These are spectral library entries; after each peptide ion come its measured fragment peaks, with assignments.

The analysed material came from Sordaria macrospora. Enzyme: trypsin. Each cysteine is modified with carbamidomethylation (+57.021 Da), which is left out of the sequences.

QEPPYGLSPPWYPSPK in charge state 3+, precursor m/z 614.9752
(129.1026, 44) = y1-H2O; (130.0862, 19) = y1-NH3; (136.0760, 196) = Imm-Y;
(147.1128, 34) = y1; (157.0973, 70) = y3-H2O++; (159.0917, 29) = Imm-W;
(167.0816, 14) = int. SP-H2O; (171.1132, 14) = int. GL; (175.1190, 19);
(183.1490, 29); (185.0924, 50) = int. SP; (187.0869, 14);
(195.0762, 32); (198.5770, 15); (200.1035, 14);
(226.1548, 43) = y2-H2O; (229.1545, 404); (230.1137, 17) = a2;
(233.1285, 43) = int. PY-CO; (240.0967, 31) = b2-H2O; (240.1327, 26) = int. GLS-H2O;
(241.0807, 23) = b2-NH3; (244.1652, 177) = y2; (251.1024, 121);
(256.1447, 26) = int. PW-CO; (257.1171, 20); (258.1093, 37) = b2;
(258.1450, 16) = int. GLS; (260.1394, 25); (261.1248, 37) = int. PY;
(279.0962, 38); (284.1378, 53) = int. PW; (288.1343, 14);
(308.1609, 16); (318.1456, 52) = int. PYG; (323.1351, 14);
(330.1803, 52); (331.1962, 36) = y3; (333.6863, 22);
(338.1347, 35) = b3-NH3; (341.1804, 29); (355.1592, 16) = b3;
(358.1747, 52) = int. PPY; (381.1942, 17) = int. PPW; (392.2205, 17);
(403.2311, 19); (408.1381, 17); (410.2396, 85) = y4-H2O;
(415.1980, 108) = int. PPYG; (423.2723, 21); (427.7043, 13);
(428.2510, 225) = y4; (442.1554, 18); (447.2024, 37) = int. PWY;
(452.2151, 22) = b4; (477.2485, 17) = y8-H2O++; (500.2869, 55);
(516.2610, 16); (518.2634, 13) = int. PYGLS; (526.2286, 18);
(528.2836, 106) = int. PPYGL; (544.2578, 80) = int. PPWY; (551.2933, 14);
(569.3007, 15); (587.3256, 18); (591.3149, 160) = y5;
(593.2507, 14); (597.3051, 139); (610.3696, 77);
(631.2844, 31) = int. PWYPS; (644.3033, 34) = a6; (654.2850, 58) = b6-H2O;
(655.2726, 43) = b6-NH3; (672.3002, 276) = b6; (696.3008, 49);
(705.4048, 34); (710.3291, 35); (728.3395, 89) = int. PPWYPS;
(757.3795, 44); (767.3580, 35); (777.3877, 116) = y6;
(785.3815, 126) = b7; (804.4625, 18); (809.4047, 17);
(812.4471, 17); (832.4169, 25); (836.3950, 35);
(837.3282, 14); (843.3964, 17); (844.4140, 51) = a8;
(854.4073, 65) = b8-H2O; (855.4255, 24); (872.4144, 87) = b8;
(873.3958, 13); (874.4455, 728) = y7; (941.4840, 48);
(945.4966, 60); (970.4842, 30); (971.4987, 999) = y8;
(1058.5317, 89) = y9
Match confidence: 99%

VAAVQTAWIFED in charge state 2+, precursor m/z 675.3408
(94.7140, 33); (94.9220, 42); (102.0552, 68) = Imm-E;
(120.0808, 999) = Imm-F; (126.4507, 24); (126.4629, 27);
(126.4770, 44); (126.4869, 29); (126.5049, 37);
(129.1019, 36); (130.0645, 36); (134.0446, 182) = y1;
(143.1179, 65) = a2; (159.0914, 149) = Imm-W; (171.1132, 207) = b2;
(175.1185, 31); (179.9690, 23); (201.1240, 27);
(203.1008, 28); (219.1150, 26); (227.0661, 44);
(228.1330, 41) = int. VQ; (233.1636, 228) = int. IF-CO; (242.1493, 187) = b3;
(244.1653, 39); (245.0764, 891) = y2-H2O; (249.1228, 421) = int. FE-CO;
(258.1236, 37) = int. AW; (261.1592, 172) = int. IF; (263.0875, 199) = y2;
(272.1744, 43) = int. WI-CO; (277.1169, 689) = int. FE; (300.1683, 57) = int. WI;
(313.2196, 34); (318.1775, 34); (341.2185, 53) = b4;
(359.1703, 45) = int. TAW; (390.2001, 37) = int. IFE; (396.2226, 39);
(398.2297, 32); (410.1530, 154) = y3; (453.2470, 49);
(470.1985, 39); (471.2552, 50); (524.2860, 90);
(542.2931, 63); (549.5359, 42); (599.6387, 38);
(600.3167, 48); (623.3358, 53); (641.3666, 67) = b7;
(727.4083, 172); (748.3518, 41); (809.4314, 97) = b8-H2O;
(826.4839, 46); (827.4464, 240) = b8; (841.4363, 44);
(917.9902, 42); (940.5259, 71) = b9
Match confidence: 99%

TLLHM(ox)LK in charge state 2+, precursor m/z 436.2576
(70.0655, 41); (72.0812, 36); (74.0605, 75) = a1;
(84.0447, 30); (84.0812, 100) = Imm-K-NH3; (86.0969, 485) = Imm-L/I;
(101.0713, 51); (110.0714, 78) = Imm-H; (120.0810, 66);
(126.4207, 11); (126.4374, 13); (129.1021, 177) = y1-H2O;
(130.0860, 57) = y1-NH3; (136.0759, 27); (143.1177, 38);
(147.1128, 90) = y1; (157.1335, 258); (169.1334, 24);
(175.1187, 16); (185.1284, 108); (186.0871, 14);
(187.1440, 999) = a2; (198.1580, 14); (199.1802, 51);
(215.1390, 279) = b2; (221.1024, 18); (251.1506, 45) = int. LH;
(260.1965, 21) = y2; (272.6483, 53) = y4++; (275.2069, 30);
(285.1008, 49) = int. HM(ox); (297.1907, 16) = y5-CH4SO++; (299.1703, 37);
(329.1903, 129) = y5++; (334.1856, 48); (343.2322, 60) = y3-CH4SO;
(353.7330, 19) = y6-CH4SO++; (380.1758, 18); (385.7327, 41) = y6++;
(395.2495, 16); (398.1865, 98) = int. LHM(ox); (404.2575, 42) = p-CH4SO++;
(407.2318, 130) = y3; (438.7388, 12); (465.2872, 12);
(480.2946, 96) = y4-CH4SO; (503.3353, 15); (511.2676, 36) = int. LLHM(ox);
(541.9307, 11); (544.2921, 211) = y4; (573.3691, 52);
(574.3751, 99); (593.3776, 244) = y5-CH4SO; (657.3758, 224) = y5;
(686.4562, 20); (687.4652, 104)
Match confidence: 99%

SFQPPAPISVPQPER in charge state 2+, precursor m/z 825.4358
(120.0811, 46) = Imm-F; (126.4428, 11); (126.4619, 19);
(129.1021, 39); (130.0658, 12); (136.0755, 53);
(141.1015, 17); (147.1127, 12); (157.0971, 12);
(159.0913, 30); (169.0971, 38); (169.1328, 12);
(175.1190, 47) = y1; (183.1493, 23); (185.1663, 10);
(195.1132, 16); (197.1284, 16); (207.1129, 139) = a2;
(213.1588, 10); (235.1075, 41) = b2; (266.1497, 148) = int. PPA;
(344.1630, 18); (363.1649, 23) = b3; (377.1845, 12);
(401.2126, 54) = y3; (455.9740, 14); (476.2875, 13) = int. PPAPI;
(596.3347, 21); (615.3309, 10); (626.3247, 220) = y5;
(629.3124, 17); (644.3557, 348) = y12++; (644.8588, 999);
(662.3909, 19); (699.8805, 59) = y13-NH3++; (725.3981, 28) = y6;
(726.3864, 16); (773.3732, 66); (812.4207, 78) = y7;
(871.4886, 58); (925.4901, 14) = b9; (945.4478, 13);
(1022.5598, 311) = y9; (1024.5420, 16) = b10; (1060.4697, 18);
(1093.5649, 20); (1094.5901, 55); (1131.5956, 23);
(1148.4958, 17); (1190.6484, 155) = y11; (1191.6515, 174) = y11 isotope;
(1287.7195, 111) = y12; (1288.7079, 480); (1343.5828, 13)
Match confidence: 99%

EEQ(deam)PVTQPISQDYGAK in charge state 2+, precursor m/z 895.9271
(129.1023, 13) = y1-H2O; (130.0864, 11) = y1-NH3; (147.1125, 22) = y1;
(169.1335, 144) = int. PV-CO; (195.0760, 15); (197.1289, 75) = int. PV;
(201.1238, 13) = y2-NH3; (209.0927, 12); (212.1025, 10) = int. TQ-H2O;
(213.0866, 25); (227.1022, 60) = int. Q(deam)P; (230.1135, 45) = int. TQ;
(231.0969, 31) = a2; (241.0820, 80) = b2-H2O; (259.0927, 66) = b2;
(275.1706, 23) = y3; (276.1350, 12); (280.1654, 95) = int. PVT-H2O;
(298.1759, 82) = int. PVT; (315.2018, 19); (326.1708, 10) = int. Q(deam)PV;
(342.1307, 12); (352.1146, 14); (370.1247, 31) = b3-H2O;
(388.1350, 36) = b3; (391.1979, 27); (408.2237, 42);
(409.2088, 33); (426.2341, 96) = int. PVTQ; (438.2349, 82) = y4;
(442.1863, 14); (467.1766, 42) = b4-H2O; (519.2579, 15);
(520.2461, 15); (537.2681, 19); (538.2503, 31);
(541.2609, 35) = int. PISQD; (553.2606, 45) = y5; (555.2789, 12);
(566.2483, 26) = b5-H2O; (584.2548, 21) = b5; (649.2871, 16);
(667.2938, 30) = b6-H2O; (681.3203, 31) = y6; (684.3207, 13);
(685.3060, 26) = b6; (693.3560, 13) = y13-H2O++; (702.3607, 61) = y13++;
(704.3298, 10) = int. PISQDY; (768.3508, 166) = y7; (795.3586, 20) = b7-H2O;
(813.3671, 39) = b7; (832.3811, 20); (850.4040, 10);
(881.4354, 29) = y8; (908.3841, 10); (960.4786, 31) = y9-H2O;
(966.4813, 15); (978.4886, 999) = y9; (1088.5393, 28) = y10-H2O;
(1089.5210, 136) = y10-NH3; (1106.5535, 60) = y10; (1138.4446, 15);
(1207.6006, 349) = y11; (1267.4755, 13); (1306.6770, 39) = y12;
(1368.5085, 23); (1403.7197, 136) = y13; (1404.6973, 16)
Match confidence: 99%